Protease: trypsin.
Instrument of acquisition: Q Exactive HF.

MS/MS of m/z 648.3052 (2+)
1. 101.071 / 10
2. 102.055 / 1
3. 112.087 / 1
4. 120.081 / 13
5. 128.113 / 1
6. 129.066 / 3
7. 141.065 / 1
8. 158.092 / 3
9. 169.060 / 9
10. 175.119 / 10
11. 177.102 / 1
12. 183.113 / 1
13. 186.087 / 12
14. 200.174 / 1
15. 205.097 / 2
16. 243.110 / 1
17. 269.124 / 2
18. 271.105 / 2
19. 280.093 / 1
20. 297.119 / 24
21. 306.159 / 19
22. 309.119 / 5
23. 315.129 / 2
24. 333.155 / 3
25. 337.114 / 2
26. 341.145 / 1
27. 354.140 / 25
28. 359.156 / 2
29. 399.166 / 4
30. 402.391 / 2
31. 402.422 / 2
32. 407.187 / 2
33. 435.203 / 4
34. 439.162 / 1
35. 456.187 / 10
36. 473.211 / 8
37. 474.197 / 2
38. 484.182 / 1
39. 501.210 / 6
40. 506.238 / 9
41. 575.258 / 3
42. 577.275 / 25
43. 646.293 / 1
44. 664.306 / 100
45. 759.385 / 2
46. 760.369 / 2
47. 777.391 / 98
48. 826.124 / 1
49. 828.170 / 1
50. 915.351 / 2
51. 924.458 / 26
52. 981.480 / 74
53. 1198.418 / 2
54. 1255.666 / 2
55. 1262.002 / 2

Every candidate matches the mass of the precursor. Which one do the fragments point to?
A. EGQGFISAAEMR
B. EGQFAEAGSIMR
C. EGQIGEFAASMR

Final answer: A, EGQGFISAAEMR. b and y ions that find a matching peak: 10 for A, 4 for B and 4 for C.

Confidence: 0.99
Explained peaks: 175.119 [y1] | 306.159 [y2] | 435.203 [y3] | 506.238 [y4] | 577.275 [y5] | 664.306 [y6] | 777.391 [y7] | 924.458 [y8] | 981.480 [y9] | 315.129 [b3] | 158.092 [y1-NH3] | 646.293 [y6-H2O] | 759.385 [y7-H2O] | 760.369 [y7-NH3] | 169.060 [b2-H2O] | 297.119 [b3-H2O] | 354.140 [b4-H2O] | 501.210 [b5-H2O] | 102.055 [a1] | 177.102 [int. GF-CO] | 186.087 [int. GQ] | 205.097 [int. GF] | 243.110 [int. GQG] | 333.155 [int. QGF] | 359.156 [int. SAAE] | 101.071 [Imm-Q] | 112.087 [Imm-R-NH3] | 120.081 [Imm-F]